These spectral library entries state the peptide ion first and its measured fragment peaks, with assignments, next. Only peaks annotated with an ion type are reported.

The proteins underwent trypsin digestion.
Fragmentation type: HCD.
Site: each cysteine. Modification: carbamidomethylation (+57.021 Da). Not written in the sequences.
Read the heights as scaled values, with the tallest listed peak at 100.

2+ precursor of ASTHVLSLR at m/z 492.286
72.082 23 immonium V
74.061 13 immonium T
86.097 100 immonium L/I
110.072 50 immonium H
131.082 4 a2
158.092 4 y1-NH3
159.077 5 b2
173.129 4 int(LS-CO)
175.119 15 y1
201.123 5 int(LS)
209.140 4 int(HV-CO)
211.118 3 int(TH-CO)
221.103 6 int(TH-H2O)
237.134 6 int(HV)
239.112 10 int(TH)
242.114 4 b3-H2O
358.209 3 y3-NH3
362.727 28 y6²⁺
369.189 6 a4
375.235 5 y3
397.183 6 b4
413.250 7 y7²⁺
456.766 7 y8²⁺
488.320 28 y4
587.387 33 y5
724.443 9 y6
Match confidence: confident, 99%